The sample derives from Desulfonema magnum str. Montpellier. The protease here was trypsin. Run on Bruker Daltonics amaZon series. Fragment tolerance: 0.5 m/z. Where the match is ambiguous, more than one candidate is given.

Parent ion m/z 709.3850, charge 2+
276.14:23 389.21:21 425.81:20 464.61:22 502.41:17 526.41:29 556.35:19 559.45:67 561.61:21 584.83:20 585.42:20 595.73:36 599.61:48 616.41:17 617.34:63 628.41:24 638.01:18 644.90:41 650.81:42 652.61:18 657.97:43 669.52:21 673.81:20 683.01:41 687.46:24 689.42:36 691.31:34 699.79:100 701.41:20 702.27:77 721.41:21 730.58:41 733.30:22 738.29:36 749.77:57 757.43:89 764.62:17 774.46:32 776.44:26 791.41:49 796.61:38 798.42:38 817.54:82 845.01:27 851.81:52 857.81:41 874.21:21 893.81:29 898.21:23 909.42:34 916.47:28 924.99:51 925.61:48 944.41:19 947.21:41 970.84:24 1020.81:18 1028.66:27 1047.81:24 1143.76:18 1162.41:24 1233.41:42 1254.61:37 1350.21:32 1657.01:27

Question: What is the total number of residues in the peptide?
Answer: Length: 13 residues.

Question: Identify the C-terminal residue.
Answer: Arginine, i.e. R.

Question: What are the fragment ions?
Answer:
- y2+, 276.14
- y3+, 389.21
- y5+, 559.45
- y7+, 817.54
- y9+, 1047.81
- y10+, 1162.41
- y11+, 1233.41
- y11++, 617.34
- b7+, 730.58
- y4+ or b5+, 502.41
- b9+ or y8+, 916.47

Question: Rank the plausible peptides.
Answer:
1. IAADMVEEGLITR - high, 99%